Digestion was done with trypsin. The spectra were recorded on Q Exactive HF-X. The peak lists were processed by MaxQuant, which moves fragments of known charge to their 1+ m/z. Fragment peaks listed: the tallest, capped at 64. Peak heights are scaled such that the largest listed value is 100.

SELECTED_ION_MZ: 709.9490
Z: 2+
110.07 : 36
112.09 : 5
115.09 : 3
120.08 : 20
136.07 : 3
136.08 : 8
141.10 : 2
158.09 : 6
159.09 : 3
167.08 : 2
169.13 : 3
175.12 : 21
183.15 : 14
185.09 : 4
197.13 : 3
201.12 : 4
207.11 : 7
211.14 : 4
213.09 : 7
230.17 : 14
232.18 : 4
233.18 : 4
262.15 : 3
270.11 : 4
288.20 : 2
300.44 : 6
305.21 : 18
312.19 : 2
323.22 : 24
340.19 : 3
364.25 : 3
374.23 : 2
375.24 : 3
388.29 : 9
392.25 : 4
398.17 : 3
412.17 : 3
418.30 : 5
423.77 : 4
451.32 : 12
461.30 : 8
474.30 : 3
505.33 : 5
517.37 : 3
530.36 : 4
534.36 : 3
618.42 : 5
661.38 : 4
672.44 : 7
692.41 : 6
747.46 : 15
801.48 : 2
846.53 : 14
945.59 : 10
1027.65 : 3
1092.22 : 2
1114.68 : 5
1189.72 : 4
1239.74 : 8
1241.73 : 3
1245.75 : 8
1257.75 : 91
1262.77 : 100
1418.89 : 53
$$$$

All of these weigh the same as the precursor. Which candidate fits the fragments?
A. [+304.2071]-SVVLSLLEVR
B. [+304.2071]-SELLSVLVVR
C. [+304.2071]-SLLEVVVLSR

Answer: C ([+304.2071]-SLLEVVVLSR). Matching b and y ions: 3 for A, 5 for B and 13 for C.

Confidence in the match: confident, 99%
Peak assignments:
y_1 175.12
y_2 262.15
y_3 375.24
y_4 474.30
y_6 672.44
y_7 801.48
y_9 1027.65
b_1 392.25
b_2 505.33
b_3 618.42
b_4 747.46
b_5 846.53
b_6 945.59
y_1-NH3 158.09
a_1 364.25
precursor 1418.89
immonium R-NH3 112.09
intact tag 305.21